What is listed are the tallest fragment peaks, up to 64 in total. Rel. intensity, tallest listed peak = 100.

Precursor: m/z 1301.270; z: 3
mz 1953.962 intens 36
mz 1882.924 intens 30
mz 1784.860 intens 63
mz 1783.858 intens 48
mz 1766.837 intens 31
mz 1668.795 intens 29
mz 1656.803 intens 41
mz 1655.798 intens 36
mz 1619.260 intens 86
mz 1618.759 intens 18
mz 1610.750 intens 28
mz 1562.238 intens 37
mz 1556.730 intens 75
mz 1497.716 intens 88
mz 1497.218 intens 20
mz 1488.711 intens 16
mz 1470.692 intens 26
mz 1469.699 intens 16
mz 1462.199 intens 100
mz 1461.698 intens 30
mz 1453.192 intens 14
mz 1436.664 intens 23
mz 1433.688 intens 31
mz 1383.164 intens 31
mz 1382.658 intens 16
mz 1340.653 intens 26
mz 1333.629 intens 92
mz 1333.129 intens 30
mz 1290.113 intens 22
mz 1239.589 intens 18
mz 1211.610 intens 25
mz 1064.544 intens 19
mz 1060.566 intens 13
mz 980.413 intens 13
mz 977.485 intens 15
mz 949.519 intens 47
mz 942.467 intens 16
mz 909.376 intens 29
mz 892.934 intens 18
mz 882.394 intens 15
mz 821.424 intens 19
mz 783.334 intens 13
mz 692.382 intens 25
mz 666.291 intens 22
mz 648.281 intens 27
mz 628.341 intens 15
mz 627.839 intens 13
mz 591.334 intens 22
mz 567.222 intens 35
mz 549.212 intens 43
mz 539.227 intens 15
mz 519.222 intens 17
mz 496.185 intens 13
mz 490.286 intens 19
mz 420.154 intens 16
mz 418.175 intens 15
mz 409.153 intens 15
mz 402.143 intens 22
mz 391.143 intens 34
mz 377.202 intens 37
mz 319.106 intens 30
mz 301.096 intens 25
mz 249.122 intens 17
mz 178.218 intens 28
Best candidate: FTC(+57.02)SAVNEAGTVSTSC(+57.02)YLAVQVSEEFDKETTLTEK
ID confidence: confident, 99%
Modified residues: carbamidomethylation on C3 and carbamidomethylation on C16; Molecular formula: C166H261N41O63S2; Matched intensity: 72%; Backbone bonds with an ion: 24 of 34; Protein match: Titin (Ttn, A2ASS6); Measured neutral mass: 3900.788 Da; Residues whose order the peaks leave open: F1-T2, N7-E8, G10-T11, S13-L18, T33-K35
Annotated peaks: {"b2": 249.122, "C(+57.02)SA-H2O internal": 301.096, "C(+57.02)SA internal": 319.106, "y3": 377.202, "b3-H2O": 391.143, "b3": 409.153, "C(+57.02)SAV internal": 418.175, "TC(+57.02)SA internal": 420.154, "y4": 490.286, "b4": 496.185, "a5": 539.227, "b5-H2O": 549.212, "b5": 567.222, "y5": 591.334, "b6-H2O": 648.281, "b6": 666.291, "y6": 692.382, "y7": 821.424, "b8": 909.376, "y8": 949.519, "y17++": 977.485, "b9": 980.413, "y9": 1064.544, "y10": 1211.610, "y23++": 1333.129, "y23++ isotope": 1333.629, "y11": 1340.653, "y24++": 1382.658, "y24++ isotope": 1383.164, "y26-NH3++": 1453.192, "y26++": 1461.698, "y26++ isotope": 1462.199, "y12": 1469.699, "y12 isotope": 1470.692, "y27-NH3++": 1488.711, "y27++": 1497.218, "y13": 1556.730, "y29++": 1618.759, "y14": 1655.798, "y14 isotope": 1656.803, "y15-NH3": 1766.837, "y15": 1783.858, "y15 isotope": 1784.860, "y16": 1882.924, "y17": 1953.962}

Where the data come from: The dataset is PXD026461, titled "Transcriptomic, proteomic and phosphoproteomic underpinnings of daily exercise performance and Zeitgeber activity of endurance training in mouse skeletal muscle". Sample: Mus musculus.